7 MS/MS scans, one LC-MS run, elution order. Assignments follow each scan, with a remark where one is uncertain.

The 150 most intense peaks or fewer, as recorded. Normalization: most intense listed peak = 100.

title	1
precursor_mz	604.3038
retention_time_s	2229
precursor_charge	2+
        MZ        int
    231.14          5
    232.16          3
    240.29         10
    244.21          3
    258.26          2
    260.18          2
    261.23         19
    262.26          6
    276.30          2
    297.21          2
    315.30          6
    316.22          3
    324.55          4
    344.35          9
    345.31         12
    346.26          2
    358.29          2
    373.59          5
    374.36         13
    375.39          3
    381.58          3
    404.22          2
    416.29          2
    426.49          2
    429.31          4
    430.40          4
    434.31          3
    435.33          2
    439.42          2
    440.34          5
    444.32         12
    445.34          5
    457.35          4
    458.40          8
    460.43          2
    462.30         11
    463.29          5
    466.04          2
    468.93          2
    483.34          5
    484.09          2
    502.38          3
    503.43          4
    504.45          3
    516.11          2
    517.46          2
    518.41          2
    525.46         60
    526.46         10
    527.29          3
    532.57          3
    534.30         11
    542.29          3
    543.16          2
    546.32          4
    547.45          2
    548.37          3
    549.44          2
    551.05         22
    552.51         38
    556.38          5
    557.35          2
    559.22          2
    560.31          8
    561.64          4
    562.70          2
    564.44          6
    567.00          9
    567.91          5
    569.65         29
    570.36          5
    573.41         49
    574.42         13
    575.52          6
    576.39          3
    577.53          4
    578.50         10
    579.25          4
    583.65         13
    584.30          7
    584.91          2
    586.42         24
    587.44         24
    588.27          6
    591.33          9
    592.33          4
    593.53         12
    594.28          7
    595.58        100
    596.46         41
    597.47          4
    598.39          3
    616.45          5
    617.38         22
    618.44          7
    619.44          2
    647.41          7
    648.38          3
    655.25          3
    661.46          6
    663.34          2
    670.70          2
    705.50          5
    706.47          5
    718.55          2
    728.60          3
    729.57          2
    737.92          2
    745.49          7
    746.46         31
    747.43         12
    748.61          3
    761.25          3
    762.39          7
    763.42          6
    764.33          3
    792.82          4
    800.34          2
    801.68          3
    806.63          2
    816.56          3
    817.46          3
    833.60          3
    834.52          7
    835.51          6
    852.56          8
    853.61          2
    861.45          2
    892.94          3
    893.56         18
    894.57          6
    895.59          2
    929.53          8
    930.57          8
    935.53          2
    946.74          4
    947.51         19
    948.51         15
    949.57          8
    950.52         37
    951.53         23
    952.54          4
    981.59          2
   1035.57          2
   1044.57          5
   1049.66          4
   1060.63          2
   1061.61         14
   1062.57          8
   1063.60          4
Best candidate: GTVGFEN[Deamidated]QINK
Certainty: favoured, 75%
Close rivals: GTVGFENQ[Deamidated]INK, outside chance, 20%
The peaks do not settle the modification site.
Organism: Mus musculus
Annotated peaks, taking the likeliest candidate: 240.29 b3-H2O, 244.21 y2-NH3, 258.26 b3, 261.23 y2, 297.21 b4-H2O, 315.30 b4, 374.36 y3, 375.39 y3 isotope, 444.32 b5-H2O, 462.30 b5, 463.29 b5 isotope, 502.38 y4, 525.46 y9 2+, 567.00 y10-H2O 2+, 573.41 b6-H2O, 574.42 b6-H2O isotope, 591.33 b6, 592.33 b6 isotope, 595.58 precursor-H2O 2+, 617.38 y5, 618.44 y5 isotope, 746.46 y6, 747.43 y6 isotope, 834.52 b8, 893.56 y7, 894.57 y7 isotope, 929.53 b9-H2O, 930.57 b9-NH3, 947.51 b9, 950.52 y8, 951.53 y8 isotope, 1044.57 b10-NH3, 1049.66 y9, 1061.61 b10, 1062.57 b10 isotope

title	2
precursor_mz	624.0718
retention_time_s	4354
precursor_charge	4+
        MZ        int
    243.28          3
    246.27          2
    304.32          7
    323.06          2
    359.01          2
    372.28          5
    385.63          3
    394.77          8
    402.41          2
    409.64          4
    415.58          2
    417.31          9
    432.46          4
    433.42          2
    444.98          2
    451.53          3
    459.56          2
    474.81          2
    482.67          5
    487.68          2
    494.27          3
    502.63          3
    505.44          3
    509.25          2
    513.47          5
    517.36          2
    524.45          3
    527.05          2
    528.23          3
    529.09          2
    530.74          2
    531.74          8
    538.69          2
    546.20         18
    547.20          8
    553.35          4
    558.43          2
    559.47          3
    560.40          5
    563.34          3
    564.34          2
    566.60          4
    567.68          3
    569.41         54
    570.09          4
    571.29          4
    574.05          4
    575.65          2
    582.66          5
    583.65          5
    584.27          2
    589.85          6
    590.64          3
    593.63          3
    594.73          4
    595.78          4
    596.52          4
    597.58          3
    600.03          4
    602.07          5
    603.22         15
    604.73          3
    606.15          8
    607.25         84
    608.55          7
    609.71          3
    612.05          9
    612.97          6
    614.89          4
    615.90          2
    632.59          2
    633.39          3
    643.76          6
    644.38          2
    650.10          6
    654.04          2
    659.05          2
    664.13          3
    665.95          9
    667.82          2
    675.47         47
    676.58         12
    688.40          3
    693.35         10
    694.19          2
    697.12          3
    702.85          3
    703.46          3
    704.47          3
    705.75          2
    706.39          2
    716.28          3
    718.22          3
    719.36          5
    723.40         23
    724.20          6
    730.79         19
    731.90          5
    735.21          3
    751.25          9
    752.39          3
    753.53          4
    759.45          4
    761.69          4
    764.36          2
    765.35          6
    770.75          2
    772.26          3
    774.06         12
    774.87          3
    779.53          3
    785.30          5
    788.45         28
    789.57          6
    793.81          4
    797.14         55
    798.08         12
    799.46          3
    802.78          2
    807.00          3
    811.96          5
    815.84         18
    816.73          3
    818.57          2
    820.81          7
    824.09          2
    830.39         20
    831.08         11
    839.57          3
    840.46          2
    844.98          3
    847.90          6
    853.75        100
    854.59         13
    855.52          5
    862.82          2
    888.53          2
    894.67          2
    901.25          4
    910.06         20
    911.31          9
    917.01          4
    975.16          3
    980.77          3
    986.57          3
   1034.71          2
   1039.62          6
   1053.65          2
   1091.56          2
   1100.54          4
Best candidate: MVISNPAATQSDIDFLIEEIER at M+2
Certainty: favoured, 65%
Close rivals: MVISN[Deamidated]PAATQSDIDFLIEEIER at M+1, outside chance, 10%
Deamidation and a 13C precursor both add about 1 Da.
Annotated peaks, taking the likeliest candidate: 394.77 y6 2+, 417.31 y3, 546.20 y4, 547.20 y4 isotope, 675.47 y5, 676.58 y5 isotope, 788.45 y6, 789.57 y6 isotope, 1100.54 b11

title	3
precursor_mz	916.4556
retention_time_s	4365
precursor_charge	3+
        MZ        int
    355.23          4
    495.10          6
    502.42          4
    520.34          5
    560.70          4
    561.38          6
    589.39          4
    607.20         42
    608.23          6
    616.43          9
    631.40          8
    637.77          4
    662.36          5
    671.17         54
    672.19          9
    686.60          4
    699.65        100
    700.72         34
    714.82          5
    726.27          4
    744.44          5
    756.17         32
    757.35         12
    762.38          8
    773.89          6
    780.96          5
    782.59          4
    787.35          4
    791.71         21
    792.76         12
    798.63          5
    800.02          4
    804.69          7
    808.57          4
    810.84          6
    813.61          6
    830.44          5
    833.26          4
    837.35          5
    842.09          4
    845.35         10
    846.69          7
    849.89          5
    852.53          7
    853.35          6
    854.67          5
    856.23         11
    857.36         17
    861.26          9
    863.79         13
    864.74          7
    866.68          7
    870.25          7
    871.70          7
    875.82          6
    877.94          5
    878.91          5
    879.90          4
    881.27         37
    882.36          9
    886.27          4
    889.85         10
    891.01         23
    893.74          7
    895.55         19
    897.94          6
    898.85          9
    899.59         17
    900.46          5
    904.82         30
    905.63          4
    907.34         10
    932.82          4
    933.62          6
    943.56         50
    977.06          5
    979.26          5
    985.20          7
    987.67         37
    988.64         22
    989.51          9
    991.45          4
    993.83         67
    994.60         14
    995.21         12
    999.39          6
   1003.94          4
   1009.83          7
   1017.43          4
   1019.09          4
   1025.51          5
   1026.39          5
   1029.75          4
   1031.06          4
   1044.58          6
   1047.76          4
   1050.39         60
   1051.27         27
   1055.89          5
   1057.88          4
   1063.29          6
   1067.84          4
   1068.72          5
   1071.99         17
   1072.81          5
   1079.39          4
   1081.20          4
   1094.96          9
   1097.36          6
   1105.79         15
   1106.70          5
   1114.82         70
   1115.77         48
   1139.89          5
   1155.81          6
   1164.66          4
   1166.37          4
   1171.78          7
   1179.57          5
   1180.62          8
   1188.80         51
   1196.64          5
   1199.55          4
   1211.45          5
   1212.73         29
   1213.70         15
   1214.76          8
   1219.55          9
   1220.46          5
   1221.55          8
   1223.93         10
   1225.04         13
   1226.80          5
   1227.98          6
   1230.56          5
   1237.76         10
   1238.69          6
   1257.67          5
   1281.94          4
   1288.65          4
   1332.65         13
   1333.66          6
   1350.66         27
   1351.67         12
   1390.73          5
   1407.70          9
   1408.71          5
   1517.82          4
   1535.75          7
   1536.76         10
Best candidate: EGDAFELTC[Propionamide]EAIGKPQPVMVTWVR
Certainty: favoured, 70%
Annotated peaks: 355.23 b4-H2O, 520.34 b5, 561.38 y4, 607.20 y10 2+, 631.40 b6-H2O, 671.17 y11 2+, 699.65 y12 2+, 744.44 b7-H2O, 756.17 y13 2+, 762.38 b7, 791.71 y14 2+, 856.23 y15 2+, 881.27 b16 2+, 987.67 y8, 988.64 y8 isotope, 993.83 y17 2+, 1044.58 b19 2+, 1050.39 y18 2+, 1105.79 y19-H2O 2+, 1114.82 y19 2+, 1212.73 y10, 1213.70 y10 isotope, 1219.55 b11-H2O, 1220.46 b11-H2O isotope, 1223.93 y21 2+, 1237.76 b22 2+ or b11, 1332.65 b12-H2O, 1333.66 b12-H2O isotope, 1350.66 b12, 1351.67 b12 isotope, 1407.70 b13, 1408.71 b13 isotope, 1535.75 b14

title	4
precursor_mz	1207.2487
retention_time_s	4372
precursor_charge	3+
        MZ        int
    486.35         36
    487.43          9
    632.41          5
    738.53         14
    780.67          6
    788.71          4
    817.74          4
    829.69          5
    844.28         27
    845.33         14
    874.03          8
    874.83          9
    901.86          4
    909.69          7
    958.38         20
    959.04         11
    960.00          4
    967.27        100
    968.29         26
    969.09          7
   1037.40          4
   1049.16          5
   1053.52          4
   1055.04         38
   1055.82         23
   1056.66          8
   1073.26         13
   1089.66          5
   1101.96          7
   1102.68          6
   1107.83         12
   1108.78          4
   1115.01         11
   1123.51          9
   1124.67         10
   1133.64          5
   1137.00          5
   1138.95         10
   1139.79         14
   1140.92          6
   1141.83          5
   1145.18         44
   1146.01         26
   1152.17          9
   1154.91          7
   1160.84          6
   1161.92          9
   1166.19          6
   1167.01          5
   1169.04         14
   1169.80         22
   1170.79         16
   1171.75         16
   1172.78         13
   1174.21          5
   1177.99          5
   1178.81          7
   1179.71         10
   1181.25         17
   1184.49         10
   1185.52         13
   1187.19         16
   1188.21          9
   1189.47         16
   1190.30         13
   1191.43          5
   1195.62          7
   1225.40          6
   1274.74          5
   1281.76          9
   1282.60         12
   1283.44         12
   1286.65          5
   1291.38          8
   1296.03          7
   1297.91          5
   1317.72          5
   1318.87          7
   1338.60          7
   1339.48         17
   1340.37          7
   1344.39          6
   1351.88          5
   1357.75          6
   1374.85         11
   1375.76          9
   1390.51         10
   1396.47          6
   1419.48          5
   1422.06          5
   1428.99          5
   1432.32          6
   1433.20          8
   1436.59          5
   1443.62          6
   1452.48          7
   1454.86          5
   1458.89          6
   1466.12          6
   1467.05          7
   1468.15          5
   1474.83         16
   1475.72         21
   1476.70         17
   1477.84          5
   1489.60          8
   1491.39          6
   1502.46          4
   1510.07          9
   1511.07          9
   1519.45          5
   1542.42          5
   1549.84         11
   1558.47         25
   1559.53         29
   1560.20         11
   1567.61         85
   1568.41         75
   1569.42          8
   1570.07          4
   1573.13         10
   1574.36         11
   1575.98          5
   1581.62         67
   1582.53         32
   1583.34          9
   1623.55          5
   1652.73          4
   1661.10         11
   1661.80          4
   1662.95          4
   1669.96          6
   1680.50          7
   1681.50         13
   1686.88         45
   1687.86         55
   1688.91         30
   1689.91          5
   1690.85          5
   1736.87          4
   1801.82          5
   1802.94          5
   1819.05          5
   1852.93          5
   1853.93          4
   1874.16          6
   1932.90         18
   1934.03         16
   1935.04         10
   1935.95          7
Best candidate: ADIGTPSNFQHIGHVGWDPNTGFDLN[Deamidated]NLDPELK
Certainty: outside chance, 30%
Close rivals: ADIGTPSNFQHIGHVGWDPNTGFDLNN[Deamidated]LDPELK, outside chance, 20%; ADIGTPSN[Deamidated]FQHIGHVGWDPNTGFDLNNLDPELK, outside chance, 15%; ADIGTPSNFQHIGHVGWDPN[Deamidated]TGFDLNNLDPELK, outside chance, 15%
The peaks do not settle the modification site.
Annotated peaks, taking the likeliest candidate: 486.35 y4, 487.43 y4 isotope, 738.53 b14 2+, 967.27 b18 2+, 1055.04 y28 3+, 1073.26 y19 2+, 1107.83 y30 3+, 1123.51 b21 2+, 1145.18 y31 3+, 1281.76 b12, 1282.60 b24 2+, 1338.60 b13, 1339.48 b25 2+, 1357.75 y12-H2O, 1475.72 b14, 1476.70 y13, 1477.84 y13 isotope, 1489.60 y26 2+, 1510.07 b28 2+, 1567.61 b29 2+, 1581.62 y28 2+, 1661.10 y30 2+, 1687.86 y15, 1688.91 y15 isotope, 1932.90 b18, 1934.03 b18 isotope

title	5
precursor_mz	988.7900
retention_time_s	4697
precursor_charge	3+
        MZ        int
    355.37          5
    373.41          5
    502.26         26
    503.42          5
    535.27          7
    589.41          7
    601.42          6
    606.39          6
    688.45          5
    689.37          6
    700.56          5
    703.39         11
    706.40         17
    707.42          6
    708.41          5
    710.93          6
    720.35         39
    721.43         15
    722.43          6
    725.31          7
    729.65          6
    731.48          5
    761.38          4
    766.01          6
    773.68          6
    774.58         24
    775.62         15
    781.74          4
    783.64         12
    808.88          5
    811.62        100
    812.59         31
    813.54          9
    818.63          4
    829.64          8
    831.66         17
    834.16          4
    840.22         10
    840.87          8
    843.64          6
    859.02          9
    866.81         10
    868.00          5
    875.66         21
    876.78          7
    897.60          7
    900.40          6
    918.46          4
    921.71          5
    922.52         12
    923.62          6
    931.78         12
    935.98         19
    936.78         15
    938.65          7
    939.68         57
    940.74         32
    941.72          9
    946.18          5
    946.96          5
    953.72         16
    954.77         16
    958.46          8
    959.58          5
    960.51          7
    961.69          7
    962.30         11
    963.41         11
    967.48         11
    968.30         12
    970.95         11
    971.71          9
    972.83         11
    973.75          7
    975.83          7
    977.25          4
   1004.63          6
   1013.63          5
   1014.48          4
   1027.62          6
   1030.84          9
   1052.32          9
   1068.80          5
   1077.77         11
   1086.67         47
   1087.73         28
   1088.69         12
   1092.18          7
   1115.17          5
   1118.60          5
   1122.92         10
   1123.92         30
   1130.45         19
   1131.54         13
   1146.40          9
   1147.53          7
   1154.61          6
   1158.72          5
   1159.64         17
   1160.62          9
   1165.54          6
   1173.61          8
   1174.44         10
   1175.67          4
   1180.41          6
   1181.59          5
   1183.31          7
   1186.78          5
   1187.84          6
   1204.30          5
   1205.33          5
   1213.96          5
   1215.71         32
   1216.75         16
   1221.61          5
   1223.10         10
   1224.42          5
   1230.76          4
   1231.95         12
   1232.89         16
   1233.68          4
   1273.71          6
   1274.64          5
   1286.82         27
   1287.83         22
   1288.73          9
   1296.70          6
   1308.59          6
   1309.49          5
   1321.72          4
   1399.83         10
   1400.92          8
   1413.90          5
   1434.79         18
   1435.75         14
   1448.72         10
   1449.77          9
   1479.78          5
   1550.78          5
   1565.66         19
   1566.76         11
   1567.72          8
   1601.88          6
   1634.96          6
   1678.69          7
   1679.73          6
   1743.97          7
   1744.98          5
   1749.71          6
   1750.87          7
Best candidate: C[Propionamide]C[Carbamidomethyl]AEANPPAC[Carbamidomethyl]YGTVLAEFQPLVEEPK
Certainty: outside chance, 35%
Annotated peaks: 373.41 y3, 502.26 y4, 503.42 y4 isotope, 535.27 b4, 601.42 y5, 606.39 b5, 703.39 b6-NH3, 720.35 b6, 721.43 b6 isotope, 774.58 b14-H2O 2+, 783.64 b14 2+, 811.62 y7, 812.59 y7 isotope, 840.22 b15 2+, 875.66 b16 2+, 922.52 y8-NH3, 923.62 y8-NH3 isotope, 939.68 y8, 940.74 y8 isotope, 967.48 b9-H2O, 1077.77 b19 2+, 1086.67 y9, 1087.73 y9 isotope, 1180.41 y21 2+, 1215.71 y10, 1216.75 y10 isotope, 1223.10 b22-H2O 2+, 1286.82 y11, 1287.83 y11 isotope, 1308.59 b11, 1309.49 b11 isotope, 1399.83 y12, 1400.92 y12 isotope, 1448.72 b13-H2O, 1449.77 b13-H2O isotope, 1565.66 b14, 1566.76 b14 isotope, 1678.69 b15, 1679.73 b15 isotope, 1749.71 b16, 1750.87 b16 isotope

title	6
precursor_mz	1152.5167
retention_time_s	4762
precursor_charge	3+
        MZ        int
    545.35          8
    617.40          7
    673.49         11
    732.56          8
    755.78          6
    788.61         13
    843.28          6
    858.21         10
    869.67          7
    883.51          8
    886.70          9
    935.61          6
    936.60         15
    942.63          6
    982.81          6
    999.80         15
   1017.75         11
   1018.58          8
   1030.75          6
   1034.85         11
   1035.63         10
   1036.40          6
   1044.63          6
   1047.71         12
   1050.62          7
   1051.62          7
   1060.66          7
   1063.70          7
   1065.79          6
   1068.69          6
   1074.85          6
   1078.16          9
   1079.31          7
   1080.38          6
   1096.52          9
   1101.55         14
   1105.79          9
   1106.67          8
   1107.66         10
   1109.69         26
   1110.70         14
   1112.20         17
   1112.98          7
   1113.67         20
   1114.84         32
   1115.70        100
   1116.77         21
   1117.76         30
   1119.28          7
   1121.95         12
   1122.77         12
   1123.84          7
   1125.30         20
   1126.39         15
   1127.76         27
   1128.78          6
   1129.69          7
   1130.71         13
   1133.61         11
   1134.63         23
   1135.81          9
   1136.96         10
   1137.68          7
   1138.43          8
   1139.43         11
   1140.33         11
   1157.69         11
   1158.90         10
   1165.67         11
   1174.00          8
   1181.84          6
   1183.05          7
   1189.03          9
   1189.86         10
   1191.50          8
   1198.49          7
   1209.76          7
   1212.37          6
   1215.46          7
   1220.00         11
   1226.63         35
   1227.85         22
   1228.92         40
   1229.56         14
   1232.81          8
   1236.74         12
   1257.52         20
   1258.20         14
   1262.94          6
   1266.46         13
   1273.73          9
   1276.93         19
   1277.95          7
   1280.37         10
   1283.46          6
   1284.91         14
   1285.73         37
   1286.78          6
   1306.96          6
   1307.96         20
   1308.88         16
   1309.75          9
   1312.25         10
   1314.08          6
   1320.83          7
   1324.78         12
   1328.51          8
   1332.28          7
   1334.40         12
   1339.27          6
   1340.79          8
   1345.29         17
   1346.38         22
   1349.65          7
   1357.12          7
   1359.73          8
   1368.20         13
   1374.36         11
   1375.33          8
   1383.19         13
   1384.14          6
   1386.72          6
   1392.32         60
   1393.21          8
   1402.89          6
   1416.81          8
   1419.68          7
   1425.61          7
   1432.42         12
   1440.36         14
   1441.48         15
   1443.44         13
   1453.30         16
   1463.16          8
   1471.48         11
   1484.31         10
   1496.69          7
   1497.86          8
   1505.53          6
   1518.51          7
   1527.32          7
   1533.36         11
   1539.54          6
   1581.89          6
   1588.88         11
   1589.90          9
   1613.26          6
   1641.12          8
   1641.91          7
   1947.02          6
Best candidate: VTEMLVNVLNIC[Carbamidomethyl]SDD[Carbamidomethyl]ELGSEEDGFDGATAAAR
Certainty: outside chance, 15%
Close rivals: VTEMLVNVLNIC[Carbamidomethyl]SDDE[Carbamidomethyl]LGSEEDGFDGATAAAR, outside chance, 10%; VTEMLVNVLNIC[Carbamidomethyl]SD[Carbamidomethyl]DELGSEEDGFDGATAAAR, outside chance, 5%
The peaks do not settle the modification site.
Annotated peaks, taking the likeliest candidate: 617.40 y7, 673.49 b6, 732.56 y8, 936.60 y10 or b16-H2O 2+, 1051.62 y11, 1096.52 b10-NH3, 1113.67 b10, 1115.70 y21 2+, 1209.76 b11-NH3, 1226.63 b11, 1228.92 y23 2+, 1285.73 y24 2+, 1386.72 b12, 1392.32 y26 2+, 1484.31 b27 2+, 1588.88 b14, 1589.90 b14 isotope

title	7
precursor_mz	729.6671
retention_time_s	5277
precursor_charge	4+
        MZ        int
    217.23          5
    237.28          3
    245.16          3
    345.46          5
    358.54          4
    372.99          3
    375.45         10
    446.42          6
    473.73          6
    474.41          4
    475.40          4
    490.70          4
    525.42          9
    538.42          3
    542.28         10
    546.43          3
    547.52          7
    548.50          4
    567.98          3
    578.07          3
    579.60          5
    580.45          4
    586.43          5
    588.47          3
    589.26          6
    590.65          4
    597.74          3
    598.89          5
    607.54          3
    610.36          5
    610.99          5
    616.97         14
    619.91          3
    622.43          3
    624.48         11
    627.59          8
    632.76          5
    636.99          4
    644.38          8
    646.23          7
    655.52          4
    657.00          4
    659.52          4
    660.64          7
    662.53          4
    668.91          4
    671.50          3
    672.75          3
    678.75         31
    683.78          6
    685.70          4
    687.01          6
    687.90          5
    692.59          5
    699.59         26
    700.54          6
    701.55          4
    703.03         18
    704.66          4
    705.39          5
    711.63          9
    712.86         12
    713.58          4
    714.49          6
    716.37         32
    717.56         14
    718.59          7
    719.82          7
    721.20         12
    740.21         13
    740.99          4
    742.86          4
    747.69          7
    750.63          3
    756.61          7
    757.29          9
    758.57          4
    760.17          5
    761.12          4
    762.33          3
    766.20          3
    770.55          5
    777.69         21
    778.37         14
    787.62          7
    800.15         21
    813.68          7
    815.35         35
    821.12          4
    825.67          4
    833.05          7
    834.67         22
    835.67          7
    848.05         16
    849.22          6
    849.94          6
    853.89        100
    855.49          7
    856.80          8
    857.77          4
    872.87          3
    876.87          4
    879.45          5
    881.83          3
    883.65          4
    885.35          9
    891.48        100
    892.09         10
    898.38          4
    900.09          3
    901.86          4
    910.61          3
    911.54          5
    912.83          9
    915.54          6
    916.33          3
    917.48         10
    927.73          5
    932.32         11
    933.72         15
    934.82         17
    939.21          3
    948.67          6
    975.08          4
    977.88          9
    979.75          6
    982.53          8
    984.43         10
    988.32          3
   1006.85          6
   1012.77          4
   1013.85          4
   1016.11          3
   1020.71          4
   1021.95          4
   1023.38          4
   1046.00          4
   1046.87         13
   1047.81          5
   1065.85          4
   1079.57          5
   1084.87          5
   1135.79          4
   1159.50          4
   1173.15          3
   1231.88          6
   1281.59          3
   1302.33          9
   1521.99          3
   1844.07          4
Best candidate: not identified

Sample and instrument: The biological source of the sample is Mus musculus. Recorded for this sample: run type: fraction series; material: brain; extract: whole proteome, in-gel tryptic digest; fraction: 7. The digest was prepared with trypsin. For these measurements the instrument was LTQ Orbitrap and fragmentation was done by CID. Expect fragment mass errors of up to 0.5 m/z.